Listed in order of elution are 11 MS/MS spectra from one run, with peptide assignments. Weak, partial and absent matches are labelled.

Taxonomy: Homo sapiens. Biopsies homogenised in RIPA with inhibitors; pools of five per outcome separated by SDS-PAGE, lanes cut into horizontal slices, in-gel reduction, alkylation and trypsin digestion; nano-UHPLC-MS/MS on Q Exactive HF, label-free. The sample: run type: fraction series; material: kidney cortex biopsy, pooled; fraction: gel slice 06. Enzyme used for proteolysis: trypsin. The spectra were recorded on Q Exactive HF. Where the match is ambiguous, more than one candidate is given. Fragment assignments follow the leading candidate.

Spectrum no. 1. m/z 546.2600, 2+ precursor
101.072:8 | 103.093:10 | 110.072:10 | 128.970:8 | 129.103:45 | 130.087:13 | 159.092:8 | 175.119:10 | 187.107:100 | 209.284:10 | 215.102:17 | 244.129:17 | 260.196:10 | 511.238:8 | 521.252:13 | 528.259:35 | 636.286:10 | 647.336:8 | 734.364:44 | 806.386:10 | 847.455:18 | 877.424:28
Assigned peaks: 521.252 is y5; 636.286 is y6; 806.386 is y8; 877.424 is y9; 215.102 is b2; 129.103 is y1-H2O; 130.087 is y1-NH3; 187.107 is a2
Peptide call: DVAGLDTEGSK (75%) / something else (25%)
Measured neutral mass: 1090.505 Da
Looks chimeric with: SGVISGGASDLK (2+), giving 244.129 is b3; 260.196 is y2; 647.336 is y7; 734.364 is y8; 847.455 is y9

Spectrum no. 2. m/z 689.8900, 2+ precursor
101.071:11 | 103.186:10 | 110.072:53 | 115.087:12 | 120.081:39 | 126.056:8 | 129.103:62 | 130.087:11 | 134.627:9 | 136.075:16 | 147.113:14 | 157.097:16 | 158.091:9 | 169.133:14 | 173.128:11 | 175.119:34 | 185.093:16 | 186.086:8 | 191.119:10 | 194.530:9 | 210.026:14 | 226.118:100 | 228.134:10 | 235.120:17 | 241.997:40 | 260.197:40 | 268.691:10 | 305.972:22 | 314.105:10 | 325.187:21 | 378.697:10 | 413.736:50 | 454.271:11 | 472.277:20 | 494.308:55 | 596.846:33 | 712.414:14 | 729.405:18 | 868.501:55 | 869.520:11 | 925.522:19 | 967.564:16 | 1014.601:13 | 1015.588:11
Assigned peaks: none made
Peptide call: unidentified
Measured neutral mass: 1377.765 Da

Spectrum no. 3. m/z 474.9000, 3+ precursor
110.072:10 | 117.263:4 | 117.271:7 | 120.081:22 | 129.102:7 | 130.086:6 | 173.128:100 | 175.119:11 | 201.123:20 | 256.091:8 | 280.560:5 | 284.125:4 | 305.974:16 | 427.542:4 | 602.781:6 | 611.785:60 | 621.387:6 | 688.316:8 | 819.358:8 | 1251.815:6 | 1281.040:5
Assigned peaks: none made
Peptide call: no reliable match
Measured neutral mass: 1421.678 Da

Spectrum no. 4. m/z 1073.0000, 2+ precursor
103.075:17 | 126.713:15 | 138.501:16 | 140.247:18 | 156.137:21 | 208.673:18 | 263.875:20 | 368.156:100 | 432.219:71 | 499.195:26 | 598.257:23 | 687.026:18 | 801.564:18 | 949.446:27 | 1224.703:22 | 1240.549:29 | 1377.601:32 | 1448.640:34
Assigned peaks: 432.219 is y4; 949.446 is y9; 1240.549 is y11; 1377.601 is y12; 1448.640 is y13; 368.156 is b3; 499.195 is b4; 598.257 is b5
Peptide call: (pyro)-QQQMVVAHQYSFAPDGEAR (90%)
Backbone bonds with an ion: 8 of 18; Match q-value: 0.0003; Taxon: Homo sapiens; Measured neutral mass: 2143.985 Da

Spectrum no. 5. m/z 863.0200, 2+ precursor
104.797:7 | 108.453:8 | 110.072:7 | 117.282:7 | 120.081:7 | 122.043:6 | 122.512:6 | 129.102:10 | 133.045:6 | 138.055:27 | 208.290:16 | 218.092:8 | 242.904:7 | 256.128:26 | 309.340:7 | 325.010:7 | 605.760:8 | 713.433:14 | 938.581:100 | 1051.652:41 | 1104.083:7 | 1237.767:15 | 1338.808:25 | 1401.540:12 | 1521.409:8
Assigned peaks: 713.433 is y7; 938.581 is y9; 1237.767 is y12; 1338.808 is y13; 256.128 is b3-H2O
Peptide call: ATTITSVLPKPALVASR (90%)
Backbone bonds with an ion: 4 of 16; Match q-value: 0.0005; Taxon: Homo sapiens; Measured neutral mass: 1724.025 Da

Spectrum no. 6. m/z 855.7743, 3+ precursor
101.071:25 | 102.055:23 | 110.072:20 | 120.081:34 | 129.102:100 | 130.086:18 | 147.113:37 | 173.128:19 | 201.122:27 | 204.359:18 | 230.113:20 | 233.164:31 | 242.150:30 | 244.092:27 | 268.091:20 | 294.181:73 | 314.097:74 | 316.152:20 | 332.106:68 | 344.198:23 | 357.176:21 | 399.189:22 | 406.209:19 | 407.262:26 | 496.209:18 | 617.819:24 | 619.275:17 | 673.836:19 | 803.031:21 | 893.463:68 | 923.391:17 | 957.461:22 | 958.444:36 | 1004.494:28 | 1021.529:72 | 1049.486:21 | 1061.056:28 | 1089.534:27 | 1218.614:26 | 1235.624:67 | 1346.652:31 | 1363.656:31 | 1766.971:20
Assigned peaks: 147.113 is y1; 294.181 is y2; 407.262 is y3; 893.463 is y7; 1021.529 is y8; 1235.624 is y10; 1363.656 is y11; 1061.056 is y18++; 1218.614 is y21++; 332.106 is b3; 1089.534 is b10; 129.102 is y1-H2O; 130.086 is y1-NH3; 1004.494 is y8-NH3; 1346.652 is y11-NH3; 673.836 is y11-NH3++; 314.097 is b3-H2O; 958.444 is b9-H2O; 102.055 is a1; 173.128 is int(LS-CO); 201.122 is int(LS); 230.113 is int(TQ); 242.150 is int(QL); 244.092 is int(QD); 357.176 is int(LQD); 101.071 is immonium Q; 120.081 is immonium F
Peptide call: ESDLSSKTQLLQDVQDENKLFK (90%)
Backbone bonds with an ion: 11 of 21; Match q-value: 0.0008; Taxon: Homo sapiens; Measured neutral mass: 2564.301 Da

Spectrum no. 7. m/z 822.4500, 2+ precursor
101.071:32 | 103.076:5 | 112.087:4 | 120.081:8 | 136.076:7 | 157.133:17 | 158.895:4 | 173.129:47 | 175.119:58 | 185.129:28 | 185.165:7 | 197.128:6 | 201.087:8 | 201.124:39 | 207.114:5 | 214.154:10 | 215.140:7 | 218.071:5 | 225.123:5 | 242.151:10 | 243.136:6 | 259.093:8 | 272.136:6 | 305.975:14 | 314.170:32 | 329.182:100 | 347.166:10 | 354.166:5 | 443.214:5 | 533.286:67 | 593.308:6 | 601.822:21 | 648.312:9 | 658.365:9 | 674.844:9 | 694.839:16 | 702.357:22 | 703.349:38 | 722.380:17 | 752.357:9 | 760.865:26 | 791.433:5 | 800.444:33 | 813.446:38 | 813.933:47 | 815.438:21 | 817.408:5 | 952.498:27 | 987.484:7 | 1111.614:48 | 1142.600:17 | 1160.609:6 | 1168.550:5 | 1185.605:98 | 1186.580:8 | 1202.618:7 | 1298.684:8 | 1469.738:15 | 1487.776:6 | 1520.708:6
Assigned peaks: 175.119 is y1; 533.286 is y4; 648.312 is y5; 1202.618 is y10; 601.822 is y10++; 658.365 is y11++; 722.380 is y12++; 201.124 is b2; 329.182 is b3; 1111.614 is b10; 272.136 is y2-NH3; 1185.605 is y10-NH3; 593.308 is y10-NH3++; 1298.684 is y11-NH3; 173.129 is a2; 813.446 is precursor-H2O++; 813.933 is precursor-NH3++; 214.154 is int(IQ-CO); 242.151 is int(IQ); 101.071 is immonium Q; 112.087 is immonium R-NH3
Peptide call: SIQLPTTVRDIMNR (90%)
Backbone bonds with an ion: 6 of 13; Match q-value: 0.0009; Taxon: Homo sapiens; Measured neutral mass: 1642.885 Da

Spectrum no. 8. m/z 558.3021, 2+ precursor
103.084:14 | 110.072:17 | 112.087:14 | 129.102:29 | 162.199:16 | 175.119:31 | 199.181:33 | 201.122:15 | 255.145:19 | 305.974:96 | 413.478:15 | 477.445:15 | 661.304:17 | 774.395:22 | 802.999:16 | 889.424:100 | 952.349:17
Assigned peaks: 175.119 is y1; 661.304 is y5; 774.395 is y6; 889.424 is y7; 199.181 is a2; 112.087 is immonium R-NH3
Peptide call: ILDLEDLER (90%)
Backbone bonds with an ion: 4 of 8; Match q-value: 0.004; Taxon: Homo sapiens; Measured neutral mass: 1114.590 Da

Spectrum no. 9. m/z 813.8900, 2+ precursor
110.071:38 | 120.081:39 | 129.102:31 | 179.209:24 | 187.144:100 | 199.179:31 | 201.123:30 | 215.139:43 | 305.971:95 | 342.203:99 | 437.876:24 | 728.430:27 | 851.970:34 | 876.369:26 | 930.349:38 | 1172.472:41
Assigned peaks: 930.349 is y6; 1172.472 is y8; 342.203 is b3; 199.179 is a2
Peptide call: LLDILEDYC(cam)MWR (50%) / something else (50%)
Measured neutral mass: 1625.765 Da

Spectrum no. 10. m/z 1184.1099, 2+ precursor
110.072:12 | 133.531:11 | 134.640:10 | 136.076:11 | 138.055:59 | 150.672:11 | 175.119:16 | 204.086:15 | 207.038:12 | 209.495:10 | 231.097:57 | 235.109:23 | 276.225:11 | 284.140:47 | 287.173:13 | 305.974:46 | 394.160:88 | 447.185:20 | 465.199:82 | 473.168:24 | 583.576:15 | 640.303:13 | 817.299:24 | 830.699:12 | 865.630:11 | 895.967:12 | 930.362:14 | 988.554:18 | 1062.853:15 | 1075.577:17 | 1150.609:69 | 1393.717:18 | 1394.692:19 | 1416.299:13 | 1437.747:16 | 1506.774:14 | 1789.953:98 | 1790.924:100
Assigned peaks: 175.119 is y1; 1150.609 is y10; 1393.717 is y12; 1506.774 is y13; 1789.953 is y15; 231.097 is b2; 394.160 is b3; 465.199 is b4; 447.185 is b4-H2O; 235.109 is int(YA); 284.140 is int(PW); 136.076 is immonium Y
Peptide call: TEYAIPWLNEPSFVFADVIR (90%)
Backbone bonds with an ion: 8 of 19; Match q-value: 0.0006; Taxon: Homo sapiens; Measured neutral mass: 2366.205 Da

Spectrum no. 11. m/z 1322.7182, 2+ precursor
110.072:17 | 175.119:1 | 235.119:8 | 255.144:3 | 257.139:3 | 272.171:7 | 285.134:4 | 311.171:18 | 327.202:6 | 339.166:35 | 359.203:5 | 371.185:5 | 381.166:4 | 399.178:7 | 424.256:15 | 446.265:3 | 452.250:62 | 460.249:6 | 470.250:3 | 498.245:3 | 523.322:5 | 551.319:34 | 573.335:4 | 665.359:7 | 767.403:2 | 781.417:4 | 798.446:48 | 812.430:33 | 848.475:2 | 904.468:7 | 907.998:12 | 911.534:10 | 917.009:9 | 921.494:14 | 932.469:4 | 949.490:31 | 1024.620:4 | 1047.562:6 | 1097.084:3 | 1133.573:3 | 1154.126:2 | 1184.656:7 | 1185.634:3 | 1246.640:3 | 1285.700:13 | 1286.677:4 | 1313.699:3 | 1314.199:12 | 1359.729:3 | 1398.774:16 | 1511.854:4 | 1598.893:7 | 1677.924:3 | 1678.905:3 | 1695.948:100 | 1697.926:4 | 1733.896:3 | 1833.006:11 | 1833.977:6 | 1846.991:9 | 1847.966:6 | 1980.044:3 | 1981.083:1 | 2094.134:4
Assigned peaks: 175.119 is y1; 272.171 is y2; 359.203 is y3; 460.249 is y4; 573.335 is y5; 798.446 is y7; 911.534 is y8; 1024.620 is y9; 1184.656 is y10; 1285.700 is y11; 1398.774 is y12; 1511.854 is y13; 1598.893 is y14; 1695.948 is y15; 848.475 is y15++; 1833.006 is y16; 917.009 is y16++; 2094.134 is y18; 1047.562 is y18++; 1097.084 is y19++; 339.166 is b4; 452.250 is b5; 551.319 is b6; 665.359 is b7; 812.430 is b8; 949.490 is b9; 1133.573 is b11; 1359.729 is b13; 1733.896 is b16; 1846.991 is b17; 255.144 is y2-NH3; 781.417 is y7-NH3; 1677.924 is y15-H2O; 1678.905 is y15-NH3; 907.998 is y16-H2O++; 932.469 is b9-NH3; 311.171 is a4; 424.256 is a5; 523.322 is a6; 921.494 is a9; 1313.699 is precursor-H2O++; 1314.199 is precursor-NH3++; 235.119 is int(HP); 257.139 is int(FH-CO); 285.134 is int(FH); 327.202 is int(LVN); 399.178 is int(NFH); 498.245 is int(VNFH); 110.072 is immonium H
Peptide call: (pyro)-QGGLLVNFHPSILTC(cam)LLPQLTSPR (99%)
Backbone bonds with an ion: 19 of 23; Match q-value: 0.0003; Taxon: Homo sapiens; Measured neutral mass: 2643.422 Da